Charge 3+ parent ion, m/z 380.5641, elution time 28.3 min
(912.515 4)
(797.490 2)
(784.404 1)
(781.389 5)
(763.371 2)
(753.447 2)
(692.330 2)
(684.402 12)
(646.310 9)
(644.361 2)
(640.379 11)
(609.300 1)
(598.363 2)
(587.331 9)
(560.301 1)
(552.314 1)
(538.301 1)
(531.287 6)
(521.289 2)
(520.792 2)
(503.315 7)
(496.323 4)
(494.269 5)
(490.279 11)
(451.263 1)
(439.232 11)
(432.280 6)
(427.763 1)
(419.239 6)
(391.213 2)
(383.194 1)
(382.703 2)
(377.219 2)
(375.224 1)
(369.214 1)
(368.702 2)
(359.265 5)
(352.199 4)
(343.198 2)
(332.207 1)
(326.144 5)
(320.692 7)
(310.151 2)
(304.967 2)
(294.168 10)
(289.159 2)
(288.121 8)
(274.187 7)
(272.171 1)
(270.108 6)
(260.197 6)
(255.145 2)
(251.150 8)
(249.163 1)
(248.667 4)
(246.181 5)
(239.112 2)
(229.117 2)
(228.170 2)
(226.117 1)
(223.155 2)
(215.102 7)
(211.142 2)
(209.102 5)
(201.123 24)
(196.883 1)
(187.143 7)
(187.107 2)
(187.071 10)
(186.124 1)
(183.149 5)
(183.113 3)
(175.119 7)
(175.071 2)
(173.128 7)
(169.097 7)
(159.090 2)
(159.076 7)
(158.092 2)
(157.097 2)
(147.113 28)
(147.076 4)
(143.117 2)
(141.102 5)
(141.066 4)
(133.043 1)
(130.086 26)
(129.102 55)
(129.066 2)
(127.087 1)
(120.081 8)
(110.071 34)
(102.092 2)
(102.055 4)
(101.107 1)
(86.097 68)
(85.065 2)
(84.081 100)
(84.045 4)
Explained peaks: imm K-NH3 84.081, imm L/I 86.097, y1-H2O 129.102, imm H 110.071, y1 147.113, y1-NH3 130.086, y6 684.402, int. ISTH 439.232, int. STH 326.144, y2 246.181, y3 359.265, y4++ 248.667, y4 496.323, int. THL 352.199, y8 912.515, b7-NH3++ 382.703, b7++ 391.213, y7 797.490, b3 343.198, b2 228.170, b2-NH3 211.142, b6 644.361, int. THLV 451.263, a1 101.107
Candidate sequences:
- KVDISTHLVK 99%
Modifications: none
Formula: C51H90N14O15
Share of listed intensity explained: 55%
Bond coverage: 7 of 9
Protein match: Dolichyl-diphosphooligosaccharide--protein glycosyltransferase subunit 1 (DPMN_005286, A0A9D4MRV9)
Residues: 39-48

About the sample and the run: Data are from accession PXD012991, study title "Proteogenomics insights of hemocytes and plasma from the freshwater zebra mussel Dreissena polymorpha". The sample was sourced from Dreissena polymorpha. Digest: trypsin. Run on Q Exactive.